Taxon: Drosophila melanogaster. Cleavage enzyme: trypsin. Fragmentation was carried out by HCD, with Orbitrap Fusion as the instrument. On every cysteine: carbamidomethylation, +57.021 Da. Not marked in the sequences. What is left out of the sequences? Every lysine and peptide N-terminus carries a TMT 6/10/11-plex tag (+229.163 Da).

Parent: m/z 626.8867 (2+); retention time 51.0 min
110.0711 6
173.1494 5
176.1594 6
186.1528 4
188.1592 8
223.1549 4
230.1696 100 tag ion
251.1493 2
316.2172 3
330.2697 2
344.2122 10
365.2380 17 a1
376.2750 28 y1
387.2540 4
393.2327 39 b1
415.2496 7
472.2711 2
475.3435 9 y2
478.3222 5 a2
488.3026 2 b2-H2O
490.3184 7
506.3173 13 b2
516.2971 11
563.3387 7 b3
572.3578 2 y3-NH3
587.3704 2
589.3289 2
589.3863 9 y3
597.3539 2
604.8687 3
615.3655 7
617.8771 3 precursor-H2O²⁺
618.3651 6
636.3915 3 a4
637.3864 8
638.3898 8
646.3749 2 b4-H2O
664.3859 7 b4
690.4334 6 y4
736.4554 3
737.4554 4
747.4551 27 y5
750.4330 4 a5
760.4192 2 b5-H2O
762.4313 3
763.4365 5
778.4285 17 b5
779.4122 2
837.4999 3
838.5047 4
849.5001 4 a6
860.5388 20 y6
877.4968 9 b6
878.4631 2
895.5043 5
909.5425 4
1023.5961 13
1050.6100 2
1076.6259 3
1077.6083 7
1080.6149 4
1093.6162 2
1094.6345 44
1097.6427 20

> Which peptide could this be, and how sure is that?
#1 YIGTNVK (firm)